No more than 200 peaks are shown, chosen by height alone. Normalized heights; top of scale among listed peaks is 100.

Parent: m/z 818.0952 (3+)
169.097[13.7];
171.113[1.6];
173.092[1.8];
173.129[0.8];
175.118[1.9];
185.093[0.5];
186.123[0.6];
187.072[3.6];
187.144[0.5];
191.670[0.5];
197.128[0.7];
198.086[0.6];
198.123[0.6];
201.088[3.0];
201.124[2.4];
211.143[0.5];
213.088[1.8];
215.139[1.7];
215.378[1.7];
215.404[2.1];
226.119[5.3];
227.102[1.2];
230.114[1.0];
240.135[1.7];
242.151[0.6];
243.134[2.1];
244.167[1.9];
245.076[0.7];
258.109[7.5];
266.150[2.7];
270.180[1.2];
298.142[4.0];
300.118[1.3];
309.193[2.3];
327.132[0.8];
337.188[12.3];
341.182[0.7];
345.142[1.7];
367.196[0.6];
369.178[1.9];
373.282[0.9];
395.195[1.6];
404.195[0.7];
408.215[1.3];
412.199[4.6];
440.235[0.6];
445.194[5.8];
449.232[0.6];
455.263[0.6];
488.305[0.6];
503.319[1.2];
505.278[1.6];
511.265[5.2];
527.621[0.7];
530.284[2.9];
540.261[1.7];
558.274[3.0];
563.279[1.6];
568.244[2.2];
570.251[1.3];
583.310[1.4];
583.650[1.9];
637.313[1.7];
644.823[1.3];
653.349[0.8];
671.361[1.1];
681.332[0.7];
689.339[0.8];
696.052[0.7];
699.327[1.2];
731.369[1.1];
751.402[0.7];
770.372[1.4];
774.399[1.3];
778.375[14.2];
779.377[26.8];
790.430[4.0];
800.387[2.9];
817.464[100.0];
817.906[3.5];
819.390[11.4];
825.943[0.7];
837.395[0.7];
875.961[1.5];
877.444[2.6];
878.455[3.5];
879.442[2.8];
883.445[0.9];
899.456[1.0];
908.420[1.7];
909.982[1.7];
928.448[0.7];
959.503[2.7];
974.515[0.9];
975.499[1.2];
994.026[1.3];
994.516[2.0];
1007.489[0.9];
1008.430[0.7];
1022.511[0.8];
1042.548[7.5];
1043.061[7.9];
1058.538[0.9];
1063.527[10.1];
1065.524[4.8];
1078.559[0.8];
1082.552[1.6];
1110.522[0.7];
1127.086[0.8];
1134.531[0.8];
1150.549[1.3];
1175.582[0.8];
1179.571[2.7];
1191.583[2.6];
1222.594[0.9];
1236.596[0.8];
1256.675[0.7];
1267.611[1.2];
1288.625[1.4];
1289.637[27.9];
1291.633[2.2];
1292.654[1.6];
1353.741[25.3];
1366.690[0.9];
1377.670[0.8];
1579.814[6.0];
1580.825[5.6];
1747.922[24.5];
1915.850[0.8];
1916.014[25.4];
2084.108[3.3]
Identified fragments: y5 503.32, y10 974.52, y12 +PK[Carbamidomethyl] 1256.68, y13 +P 1353.74, y15 +PE 1579.81, y15++ 790.43, y16++ +A 825.94, y17 +P 1747.92, y18++ +A 909.98, y19 +P 1916.01, y20++ +A 994.03, y21 +P 2084.11, y21++ 1042.55, y23+++ +PA 751.40, b2 +AE 201.09, b3 +P 298.14, b4 +A 369.18, b15-NH3++ 731.37, a2 173.09, a4 341.18, int APA 240.14, int ADA 258.11, int PAP 266.15, int PAPA 337.19, int EPAP 395.20, int PAPAPA 505.28, int PAPAPE 563.28, y15 M+1 1580.83
Candidate sequences: {"AEPAPAPAPAPEPPK[Carbamidomethyl]ADAVDLSGVK": 0.35}

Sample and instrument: Derived from Danio rerio. Conditions of this sample: material: regenerating mandible tissue. Digestion: trypsin. The instrument used was Q Exactive HF. Processing: isotope clusters collapsed and converted to charge 1; other peaks left as measured.